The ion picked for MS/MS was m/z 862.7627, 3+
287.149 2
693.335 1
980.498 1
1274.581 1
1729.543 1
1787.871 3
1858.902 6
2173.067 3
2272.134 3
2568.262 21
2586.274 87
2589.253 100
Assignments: [(287.15, "a(2)+"), (1274.58, "y(11)+"), (1787.87, "y(15)+"), (1858.90, "y(16)+"), (2173.07, "y(19)+"), (2272.13, "y(20)+"), (2586.27, "precursor+")]
Match: QWVNTVAGEK[+86.0368]LPEC[+57.0215]EAVC[+57.0215]GKPK [30%]
Observed mass: 2585.266 Da

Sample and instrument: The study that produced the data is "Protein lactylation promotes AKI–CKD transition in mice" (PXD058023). Origin (species): Mus musculus. The sample was digested using trypsin. Instrument for these spectra: timsTOF Pro. Charge deconvolution was applied to those fragments whose charge was readable.